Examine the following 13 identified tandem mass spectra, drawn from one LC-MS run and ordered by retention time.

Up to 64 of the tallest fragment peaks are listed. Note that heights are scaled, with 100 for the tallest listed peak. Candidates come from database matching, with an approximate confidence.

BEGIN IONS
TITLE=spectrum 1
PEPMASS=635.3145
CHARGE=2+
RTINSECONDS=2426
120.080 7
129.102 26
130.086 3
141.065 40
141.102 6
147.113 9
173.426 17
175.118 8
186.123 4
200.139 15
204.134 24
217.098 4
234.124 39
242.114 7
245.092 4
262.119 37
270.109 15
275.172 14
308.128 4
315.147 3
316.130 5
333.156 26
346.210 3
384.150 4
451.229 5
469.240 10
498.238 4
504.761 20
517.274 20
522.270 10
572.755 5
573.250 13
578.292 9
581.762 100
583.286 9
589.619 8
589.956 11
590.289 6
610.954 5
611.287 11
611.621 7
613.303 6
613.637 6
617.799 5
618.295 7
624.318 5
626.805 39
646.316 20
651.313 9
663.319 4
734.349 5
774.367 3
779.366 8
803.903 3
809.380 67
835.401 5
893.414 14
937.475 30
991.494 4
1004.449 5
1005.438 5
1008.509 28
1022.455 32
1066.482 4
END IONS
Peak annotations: 147.113 [y1 +K], 204.134 [y2 +G], 275.172 [y3 +A], 346.210 [y4 +A], 517.274 [y6 +GN], 646.316 [y7 +E], 809.380 [y8 +Y], 937.475 [y9 +K], 469.240 [y9++], 1008.509 [y10 +A], 504.761 [y10++], 578.292 [y11++ +F], 262.119 [b2 +NF], 333.156 [b3 +A], 624.318 [b5 +KY], 498.238 [b9++], 129.102 [y1-H2O], 130.086 [y1-NH3], 186.123 [y2-H2O], 991.494 [y10-NH3], 245.092 [b2-NH3], 315.147 [b3-H2O], 316.130 [b3-NH3], 234.124 [a2], 626.805 [parent-NH3++], 200.139 [int. AK], 120.080 [imm. F]
Sequences that fit:
  NFAKYEGNAAGK (confidence 99%)

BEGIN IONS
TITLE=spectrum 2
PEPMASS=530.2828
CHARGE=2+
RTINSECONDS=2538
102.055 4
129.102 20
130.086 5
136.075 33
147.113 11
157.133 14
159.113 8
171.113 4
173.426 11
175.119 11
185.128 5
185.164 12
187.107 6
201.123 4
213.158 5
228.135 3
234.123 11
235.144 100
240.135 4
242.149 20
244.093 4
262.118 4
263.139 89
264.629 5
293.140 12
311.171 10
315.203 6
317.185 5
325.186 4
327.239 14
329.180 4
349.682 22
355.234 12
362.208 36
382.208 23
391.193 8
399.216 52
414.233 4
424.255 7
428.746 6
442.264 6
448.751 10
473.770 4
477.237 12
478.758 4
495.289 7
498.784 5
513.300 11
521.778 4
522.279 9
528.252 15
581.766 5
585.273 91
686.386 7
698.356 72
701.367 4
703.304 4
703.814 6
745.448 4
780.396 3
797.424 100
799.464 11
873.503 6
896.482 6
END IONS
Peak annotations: 175.119 [y1 +R], 391.193 [y3 +SE], 528.252 [y4 +H], 264.629 [y4++], 585.273 [y5 +G], 293.140 [y5++], 698.356 [y6 +I], 349.682 [y6++], 797.424 [y7 +V], 399.216 [y7++], 448.751 [y8++ +V], 263.139 [b2 +YV], 362.208 [b3 +V], 780.396 [y7-NH3], 235.144 [a2], 171.113 [int. IG], 185.164 [int. VI-CO], 213.158 [int. VI], 102.055 [imm. E], 136.075 [imm. Y]
Sequences that fit:
  YVVIGHSER (confidence 99%)

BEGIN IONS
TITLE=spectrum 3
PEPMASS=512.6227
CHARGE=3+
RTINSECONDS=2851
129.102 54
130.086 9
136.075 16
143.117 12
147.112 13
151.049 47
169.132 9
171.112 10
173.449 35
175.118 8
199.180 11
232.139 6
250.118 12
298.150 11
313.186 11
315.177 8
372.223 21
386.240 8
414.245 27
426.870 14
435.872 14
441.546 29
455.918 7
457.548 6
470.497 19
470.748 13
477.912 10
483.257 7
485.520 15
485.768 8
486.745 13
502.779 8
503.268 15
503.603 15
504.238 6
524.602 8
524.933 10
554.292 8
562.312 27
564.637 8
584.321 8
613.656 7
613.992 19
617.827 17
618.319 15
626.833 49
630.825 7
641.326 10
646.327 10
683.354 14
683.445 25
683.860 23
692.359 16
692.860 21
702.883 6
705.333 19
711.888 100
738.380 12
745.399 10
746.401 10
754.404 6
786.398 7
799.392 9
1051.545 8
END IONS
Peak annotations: 147.112 [y1 +K], 372.223 [y4 +PAG], 738.380 [y7 +THQ], 562.312 [y11++], 626.833 [y12++ +E], 455.918 [y13+++ +I], 711.888 [y14++ +G], 171.112 [b2 +IG], 129.102 [y1-H2O], 130.086 [y1-NH3], 483.257 [y5-NH3], 617.827 [y12-H2O++], 618.319 [y12-NH3++], 702.883 [y14-H2O++], 143.117 [a2], 386.240 [int. GSKL]
Sequences that fit:
  IGIEGSKLTHQPAGK (confidence 99%)

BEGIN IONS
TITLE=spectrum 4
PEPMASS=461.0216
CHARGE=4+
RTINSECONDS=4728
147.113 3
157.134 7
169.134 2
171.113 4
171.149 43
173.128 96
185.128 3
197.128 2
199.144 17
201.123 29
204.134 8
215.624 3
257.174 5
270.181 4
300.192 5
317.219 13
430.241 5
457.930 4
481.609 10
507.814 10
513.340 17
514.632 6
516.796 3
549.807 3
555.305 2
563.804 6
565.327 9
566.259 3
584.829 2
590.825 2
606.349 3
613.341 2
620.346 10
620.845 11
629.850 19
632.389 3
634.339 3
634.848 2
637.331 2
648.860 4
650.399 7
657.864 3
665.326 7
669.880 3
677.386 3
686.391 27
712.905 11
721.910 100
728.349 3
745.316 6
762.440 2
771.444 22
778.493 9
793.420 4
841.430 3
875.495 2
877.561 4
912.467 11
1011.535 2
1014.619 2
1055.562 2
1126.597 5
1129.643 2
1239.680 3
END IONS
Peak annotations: 147.113 [y1 +K], 204.134 [y2 +G], 317.219 [y3 +I], 513.340 [y5 +PV], 257.174 [y5++], 650.399 [y6 +H], 778.493 [y7 +K], 877.561 [y8 +V], 1014.619 [y9 +H], 507.814 [y9++], 1129.643 [y10 +D], 565.327 [y10++], 629.850 [y11++ +E], 686.391 [y12++ +I], 457.930 [y12+++], 721.910 [y13++ +A], 481.609 [y13+++], 771.444 [y14++ +V], 514.632 [y14+++], 201.123 [b2 +TV], 300.192 [b3 +V], 620.845 [y11-H2O++], 677.386 [y12-H2O++], 712.905 [y13-H2O++], 762.440 [y14-H2O++], 173.128 [a2], 157.134 [int. AI-CO], 169.134 [int. PV-CO], 171.113 [int. VA], 171.149 [int. VV-CO], 185.128 [int. AI], 197.128 [int. PV], 199.144 [int. VV], 270.181 [int. VVA]
Sequences that fit:
  TVVVAIEDHVKHPVIGK (confidence 99%)

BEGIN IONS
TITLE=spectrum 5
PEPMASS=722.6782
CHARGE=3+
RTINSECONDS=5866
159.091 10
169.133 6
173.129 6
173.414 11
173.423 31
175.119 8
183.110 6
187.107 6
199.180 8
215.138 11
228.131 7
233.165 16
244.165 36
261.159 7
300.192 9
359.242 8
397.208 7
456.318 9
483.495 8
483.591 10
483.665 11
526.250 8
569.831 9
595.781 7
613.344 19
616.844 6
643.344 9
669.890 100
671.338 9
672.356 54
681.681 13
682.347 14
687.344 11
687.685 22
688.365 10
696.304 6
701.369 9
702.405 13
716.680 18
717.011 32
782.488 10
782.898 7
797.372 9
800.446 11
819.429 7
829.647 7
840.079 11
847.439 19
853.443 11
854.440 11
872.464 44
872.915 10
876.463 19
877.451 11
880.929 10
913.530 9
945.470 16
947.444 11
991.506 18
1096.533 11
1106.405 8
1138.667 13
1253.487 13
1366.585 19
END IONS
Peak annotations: 672.356 [y6], 800.446 [y7 +K], 913.530 [y8 +L], 880.929 [y14++], 945.470 [y15++ +E], 1106.405 [b8], 1253.487 [b9 +F], 1366.585 [b10 +L], 716.680 [parent-H2O+++], 717.011 [parent-NH3+++], 397.208 [int. PGEI], 526.250 [int. PGEIE]
Sequences that fit:
  EFEYRGC[+58.0055]YFLKPGEIEK (confidence 90%)

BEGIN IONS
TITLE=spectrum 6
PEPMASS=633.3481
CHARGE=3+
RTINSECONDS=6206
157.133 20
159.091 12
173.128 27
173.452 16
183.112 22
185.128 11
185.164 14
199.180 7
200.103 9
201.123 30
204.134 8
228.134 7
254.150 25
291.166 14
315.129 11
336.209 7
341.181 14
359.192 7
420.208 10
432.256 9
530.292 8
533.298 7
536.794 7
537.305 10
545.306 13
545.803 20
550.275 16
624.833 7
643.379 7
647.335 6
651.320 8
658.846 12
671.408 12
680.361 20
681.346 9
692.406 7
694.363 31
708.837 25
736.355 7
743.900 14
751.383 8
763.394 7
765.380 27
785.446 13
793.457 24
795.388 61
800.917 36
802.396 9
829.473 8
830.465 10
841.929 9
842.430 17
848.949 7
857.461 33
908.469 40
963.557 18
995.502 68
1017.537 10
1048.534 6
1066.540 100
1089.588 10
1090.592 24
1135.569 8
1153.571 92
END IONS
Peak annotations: 802.396 [y8], 1017.537 [y10 +SK], 658.846 [y13++ +ADI], 694.363 [y14++ +A], 743.900 [y15++ +V], 800.917 [y16++ +N], 857.461 [y17++ +I], 185.128 [b2 +AI], 848.949 [y17-NH3++], 157.133 [a2]
Sequences that fit:
  AIINVAADISKEDALAAGR (confidence 90%)

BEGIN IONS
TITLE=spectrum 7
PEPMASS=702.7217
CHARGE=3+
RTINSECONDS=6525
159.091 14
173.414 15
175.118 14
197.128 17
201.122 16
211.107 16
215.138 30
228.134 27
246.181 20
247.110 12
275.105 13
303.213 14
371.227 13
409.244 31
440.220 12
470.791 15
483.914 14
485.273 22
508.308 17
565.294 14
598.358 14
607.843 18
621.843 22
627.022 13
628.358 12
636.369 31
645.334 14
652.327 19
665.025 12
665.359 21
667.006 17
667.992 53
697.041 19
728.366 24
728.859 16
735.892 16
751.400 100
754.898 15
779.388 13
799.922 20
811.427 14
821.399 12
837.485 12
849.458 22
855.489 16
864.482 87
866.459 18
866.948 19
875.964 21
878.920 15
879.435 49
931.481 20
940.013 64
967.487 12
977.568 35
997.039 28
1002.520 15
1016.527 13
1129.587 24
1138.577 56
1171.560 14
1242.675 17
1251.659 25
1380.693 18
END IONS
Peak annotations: 246.181 [y2 +VK], 409.244 [y3 +Y], 508.308 [y4 +V], 636.369 [y5 +Q], 751.400 [y6 +D], 864.482 [y7 +L], 977.568 [y8 +L], 1138.577 [y9 +C[+58.0055]], 1251.659 [y10 +I], 1380.693 [y11 +E], 754.898 [y12++ +K], 875.964 [y14++ +EL], 940.013 [y15++ +K], 997.039 [y16++ +N], 665.025 [y16+++], 228.134 [b2 +IN], 485.273 [b4 +KE], 598.358 [b5 +L], 855.489 [b7 +KE], 1129.587 [b9 +IC[+58.0055]], 565.294 [b9++], 1242.675 [b10 +L], 621.843 [b10++], 735.892 [b12++ +LD], 799.922 [b13++ +Q], 849.458 [b14++ +V], 866.948 [y14-H2O++], 211.107 [b2-NH3], 837.485 [b7-H2O], 697.041 [parent-NH3+++], 247.110 [int. IC[+58.0055]-CO], 275.105 [int. IC[+58.0055]], 371.227 [int. KEL], 665.359 [y16+++ isotope]
Sequences that fit:
  INKELKEIC[+58.0055]LLDQVYVK (confidence 90%)

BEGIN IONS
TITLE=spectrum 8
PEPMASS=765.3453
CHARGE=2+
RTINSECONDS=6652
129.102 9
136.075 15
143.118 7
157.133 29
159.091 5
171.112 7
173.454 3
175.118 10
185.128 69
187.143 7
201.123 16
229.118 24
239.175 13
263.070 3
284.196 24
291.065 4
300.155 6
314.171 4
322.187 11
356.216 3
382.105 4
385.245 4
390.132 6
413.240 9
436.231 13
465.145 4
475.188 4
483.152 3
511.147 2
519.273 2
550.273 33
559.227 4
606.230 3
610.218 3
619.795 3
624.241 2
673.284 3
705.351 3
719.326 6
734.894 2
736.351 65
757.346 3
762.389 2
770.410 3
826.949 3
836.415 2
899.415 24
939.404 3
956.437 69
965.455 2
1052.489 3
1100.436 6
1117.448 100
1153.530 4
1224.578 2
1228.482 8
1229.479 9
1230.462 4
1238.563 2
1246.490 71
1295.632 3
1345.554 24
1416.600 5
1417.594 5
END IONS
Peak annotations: 175.118 [y1 +R], 322.187 [y2 +F], 436.231 [y3 +N], 550.273 [y4 +N], 736.351 [y5 +W], 899.415 [y6 +Y], 956.437 [y7 +G], 1117.448 [y8 +C[+58.0055]], 559.227 [y8++], 1246.490 [y9 +E], 1345.554 [y10 +V], 673.284 [y10++], 1416.600 [y11 +A], 185.128 [b2 +LA], 284.196 [b3 +V], 413.240 [b4 +E], 719.326 [y5-NH3], 939.404 [y7-NH3], 1228.482 [y9-H2O], 157.133 [a2], 385.245 [a4], 143.118 [int. AV-CO], 171.112 [int. AV], 201.123 [int. VE-CO], 229.118 [int. VE], 263.070 [int. EC[+58.0055]-CO], 291.065 [int. EC[+58.0055]], 300.155 [int. AVE], 382.105 [int. C[+58.0055]GY], 390.132 [int. VEC[+58.0055]], 511.147 [int. EC[+58.0055]GY], 136.075 [imm. Y], 159.091 [imm. W], 1229.479 [y9-H2O isotope], 1417.594 [y11 isotope]
Sequences that fit:
  LAVEC[+58.0055]GYWNNFR (confidence 90%)

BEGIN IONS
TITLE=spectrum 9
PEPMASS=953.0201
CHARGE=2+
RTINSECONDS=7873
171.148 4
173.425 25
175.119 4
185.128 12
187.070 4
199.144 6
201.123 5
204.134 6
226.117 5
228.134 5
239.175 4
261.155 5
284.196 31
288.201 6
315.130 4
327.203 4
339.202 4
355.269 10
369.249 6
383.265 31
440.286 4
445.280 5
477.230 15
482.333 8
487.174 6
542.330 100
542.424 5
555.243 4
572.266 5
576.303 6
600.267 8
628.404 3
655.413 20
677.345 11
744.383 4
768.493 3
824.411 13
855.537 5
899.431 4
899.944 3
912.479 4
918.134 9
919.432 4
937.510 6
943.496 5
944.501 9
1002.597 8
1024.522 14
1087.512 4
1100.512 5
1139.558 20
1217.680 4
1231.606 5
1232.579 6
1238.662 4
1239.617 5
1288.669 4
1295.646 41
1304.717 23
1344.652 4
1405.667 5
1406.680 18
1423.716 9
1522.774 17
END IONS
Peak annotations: 261.155 [y2 +NK], 477.230 [y4 +DT], 576.303 [y5 +V], 677.345 [y6 +T], 824.411 [y7 +F], 1024.522 [y9 +SL], 1139.558 [y10 +D], 1295.646 [y12 +GV], 1423.716 [y13 +Q], 1522.774 [y14 +V], 185.128 [b2 +LA], 284.196 [b3 +V], 383.265 [b4 +V], 482.333 [b5 +V], 1406.680 [y13-NH3], 355.269 [a4], 944.501 [parent-NH3++], 171.148 [int. VV-CO], 199.144 [int. VV], 201.123 [int. SL], 228.134 [int. VQ], 327.203 [int. VVQ], 369.249 [int. AVVV]
Sequences that fit:
  LAVVVQGVDSLFTVDTNK (confidence 99%)
Likely also present: DAQDGISNTFSIIPGALGK, charge 2, m/z 952.49; its peaks: 187.070 [b2], 204.134 [y2], 315.130 [b3], 487.174 [b5], 542.330 [y6], 655.413 [y7], 768.493 [y8], 1002.597 [y10], 1217.680 [y12], 1304.717 [y13]

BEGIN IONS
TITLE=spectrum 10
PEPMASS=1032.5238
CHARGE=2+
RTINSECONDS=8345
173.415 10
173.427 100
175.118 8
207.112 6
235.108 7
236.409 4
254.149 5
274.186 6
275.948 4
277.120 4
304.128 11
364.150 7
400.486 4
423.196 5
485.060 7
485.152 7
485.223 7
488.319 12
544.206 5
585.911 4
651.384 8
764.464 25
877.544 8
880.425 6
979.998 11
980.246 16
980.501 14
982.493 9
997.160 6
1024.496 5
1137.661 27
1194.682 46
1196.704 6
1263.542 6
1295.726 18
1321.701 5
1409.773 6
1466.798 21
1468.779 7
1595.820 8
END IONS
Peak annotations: 175.118 [y1 +R], 274.186 [y2 +V], 488.319 [y4 +TI], 651.384 [y5 +Y], 764.464 [y6 +L], 877.544 [y7 +I], 1137.661 [y9 +PY], 1194.682 [y10 +G], 1295.726 [y11 +T], 1409.773 [y12 +N], 1466.798 [y13 +G], 1595.820 [y14 +E], 235.108 [b2 +FS], 304.128 [b3-H2O], 207.112 [a2], 277.120 [int. FE], 364.150 [int. SFE]
Sequences that fit:
  FSSFEGNTGPYILYTIVR (confidence 99%)

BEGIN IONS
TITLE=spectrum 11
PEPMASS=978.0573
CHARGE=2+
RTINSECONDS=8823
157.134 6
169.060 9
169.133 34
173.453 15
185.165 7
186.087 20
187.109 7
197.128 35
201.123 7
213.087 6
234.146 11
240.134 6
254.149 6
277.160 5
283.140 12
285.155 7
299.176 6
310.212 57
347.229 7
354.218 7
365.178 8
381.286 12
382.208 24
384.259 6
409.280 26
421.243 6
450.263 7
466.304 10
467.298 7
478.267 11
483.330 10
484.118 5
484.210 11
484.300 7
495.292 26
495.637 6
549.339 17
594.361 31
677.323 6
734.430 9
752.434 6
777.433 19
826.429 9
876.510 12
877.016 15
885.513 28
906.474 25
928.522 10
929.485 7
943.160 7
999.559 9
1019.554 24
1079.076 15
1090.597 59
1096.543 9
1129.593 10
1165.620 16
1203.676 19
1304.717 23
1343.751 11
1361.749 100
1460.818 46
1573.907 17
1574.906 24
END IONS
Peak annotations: 234.146 [y2 +SK], 347.229 [y3 +L], 777.433 [y7], 906.474 [y8 +E], 1019.554 [y9 +I], 1090.597 [y10 +A], 1203.676 [y11 +I], 1304.717 [y12 +T], 1361.749 [y13 +G], 1460.818 [y14 +V], 1573.907 [y15 +L], 885.513 [y17++ +PV], 186.087 [b2 +GQ], 283.140 [b3 +P], 382.208 [b4 +V], 495.292 [b5 +L], 594.361 [b6 +V], 752.434 [b8 +GT], 1343.751 [y13-H2O], 876.510 [y17-H2O++], 169.060 [b2-NH3], 365.178 [b4-NH3], 478.267 [b5-NH3], 467.298 [a5], 169.133 [int. PV-CO], 197.128 [int. PV], 201.123 [int. LS], 310.212 [int. PVL], 409.280 [int. PVLV], 466.304 [int. PVLVG], 877.016 [y17-H2O++ isotope], 1574.906 [y15 isotope]
Sequences that fit:
  GQPVLVGTIAIETSELLSK (confidence 99%)

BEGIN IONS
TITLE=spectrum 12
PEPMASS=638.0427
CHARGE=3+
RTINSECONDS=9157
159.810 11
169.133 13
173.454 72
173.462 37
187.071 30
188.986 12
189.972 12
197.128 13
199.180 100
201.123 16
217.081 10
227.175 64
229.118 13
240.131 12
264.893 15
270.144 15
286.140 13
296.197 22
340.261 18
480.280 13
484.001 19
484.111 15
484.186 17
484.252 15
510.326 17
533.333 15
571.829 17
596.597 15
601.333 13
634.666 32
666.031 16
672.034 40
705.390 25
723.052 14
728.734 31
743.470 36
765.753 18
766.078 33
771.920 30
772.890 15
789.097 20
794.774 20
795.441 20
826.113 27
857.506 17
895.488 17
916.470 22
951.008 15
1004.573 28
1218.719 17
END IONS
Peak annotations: 533.333 [y5], 743.470 [y7 +PL], 857.506 [y8 +N], 1004.573 [y9 +F], 1218.719 [y11 +TI], 187.071 [b2 +GE], 286.140 [b3 +V]
Sequences that fit:
  GEVPVVITIFNPLTTAIK (confidence 90%)

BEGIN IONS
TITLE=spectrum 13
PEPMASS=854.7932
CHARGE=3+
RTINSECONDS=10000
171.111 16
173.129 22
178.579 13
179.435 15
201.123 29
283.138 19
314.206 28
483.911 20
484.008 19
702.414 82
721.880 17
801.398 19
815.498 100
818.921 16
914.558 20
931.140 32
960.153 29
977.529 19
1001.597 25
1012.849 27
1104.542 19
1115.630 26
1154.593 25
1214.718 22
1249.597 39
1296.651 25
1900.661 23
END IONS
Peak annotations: 702.414 [y8], 815.498 [y9 +I], 914.558 [y10 +V], 1001.597 [y11 +S], 1115.630 [y12 +N], 1214.718 [y13 +V], 201.123 [b2 +SI], 314.206 [b3 +I], 1249.597 [b12], 173.129 [a2], 171.111 [int. IG]
Sequences that fit:
  SIIGEGTEIYGEVVNSVIGAGVTIGK (confidence 90%)

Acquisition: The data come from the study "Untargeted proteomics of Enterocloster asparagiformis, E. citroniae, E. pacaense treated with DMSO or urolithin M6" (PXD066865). Conditions of this sample: material: cell lysate; treatment: vehicle (DMSO); time: 4 h. Protein cleavage by trypsin. Mass spectrometer: Orbitrap Fusion.